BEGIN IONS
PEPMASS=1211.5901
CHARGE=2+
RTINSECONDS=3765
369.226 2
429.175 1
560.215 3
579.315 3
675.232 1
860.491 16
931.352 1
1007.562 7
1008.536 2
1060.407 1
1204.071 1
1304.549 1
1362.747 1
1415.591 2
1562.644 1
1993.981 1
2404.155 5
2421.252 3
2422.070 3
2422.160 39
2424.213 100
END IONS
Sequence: ADNQMN(deam)GAQEEIIFPIAFDGIK
Estimated confidence: high
Monoisotopic mass: 2421.1522 Da
Matched intensity: 40%
Backbone bonds with an ion: 8 of 21
Order not shown by the fragments: A1-Q4, G7-Q9, E11-I13, P15-A17, F18-K22
Peak annotations: [(579.32, "y5"), (860.49, "y8"), (1007.56, "y9"), (1362.75, "y12"), (1993.98, "y18"), (429.18, "b4"), (560.22, "b5"), (675.23, "b6"), (931.35, "b9"), (1060.41, "b10"), (1415.59, "b13"), (2422.16, "p")]

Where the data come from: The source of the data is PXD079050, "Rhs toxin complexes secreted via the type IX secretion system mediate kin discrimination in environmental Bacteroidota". Sample source (organism): Chryseobacterium nematophagum. Sample details: material: culture supernatant (secreted proteins); time: overnight culture; extract: TCA precipitation. Digestion: trypsin. The mass spectrometer was timsTOF HT.